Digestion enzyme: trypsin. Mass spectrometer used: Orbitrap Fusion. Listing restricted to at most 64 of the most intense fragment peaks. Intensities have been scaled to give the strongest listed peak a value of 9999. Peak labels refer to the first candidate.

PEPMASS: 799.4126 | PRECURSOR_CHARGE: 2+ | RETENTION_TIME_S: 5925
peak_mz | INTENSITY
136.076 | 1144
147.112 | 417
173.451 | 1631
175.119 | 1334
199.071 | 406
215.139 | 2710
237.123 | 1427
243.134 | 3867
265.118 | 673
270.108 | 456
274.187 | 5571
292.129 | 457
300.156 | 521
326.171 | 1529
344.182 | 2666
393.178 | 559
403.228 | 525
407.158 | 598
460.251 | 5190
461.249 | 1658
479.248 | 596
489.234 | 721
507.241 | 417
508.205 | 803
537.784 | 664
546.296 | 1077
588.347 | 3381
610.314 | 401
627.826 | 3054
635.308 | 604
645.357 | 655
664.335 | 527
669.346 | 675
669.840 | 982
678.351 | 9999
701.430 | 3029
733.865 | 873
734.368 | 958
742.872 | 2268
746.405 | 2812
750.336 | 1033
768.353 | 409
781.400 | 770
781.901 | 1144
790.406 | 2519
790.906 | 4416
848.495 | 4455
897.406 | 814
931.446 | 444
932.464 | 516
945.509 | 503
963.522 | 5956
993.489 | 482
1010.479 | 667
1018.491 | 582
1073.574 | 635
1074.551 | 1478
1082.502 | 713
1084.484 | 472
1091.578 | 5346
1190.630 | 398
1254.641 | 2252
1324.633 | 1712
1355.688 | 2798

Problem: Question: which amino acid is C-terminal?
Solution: Arginine (R).

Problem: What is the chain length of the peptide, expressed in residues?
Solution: Length: 13 residues.

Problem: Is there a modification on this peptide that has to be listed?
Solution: No modification to report.

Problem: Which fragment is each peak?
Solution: immonium Y 136.076, y1 175.119, a2 215.139, int. TY-CO 237.123, b2 243.134, int. TY 265.118, y2 274.187, int. YQ 292.129, b3-H2O 326.171, b3 344.182, int. TYQ 393.178, y3 403.228, int. YQD 407.158, y4 460.251, a4 479.248, b4-H2O 489.234, b4 507.241, int. TYQD 508.205, y9-NH3++ 537.784, y9++ 546.296, y5 588.347, y10++ 627.826, b5 635.308, y11-H2O++ 669.346, y11-NH3++ 669.840, y11++ 678.351, y6 701.430, y12-H2O++ 733.865, y12-NH3++ 734.368, y12++ 742.872, b6 750.336, precursor-H2O++ 790.406, precursor-NH3++ 790.906, y7 848.495, b7 897.406, y8-H2O 945.509, y8 963.522, b8 1010.479, y9-H2O 1073.574, y9-NH3 1074.551, y9 1091.578, y10 1254.641, b11 1324.633, y11 1355.688

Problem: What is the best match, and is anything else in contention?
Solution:
  LETYQDFLKGEVR [0.99]

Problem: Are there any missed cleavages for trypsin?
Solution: Count: 1. Location: after K9.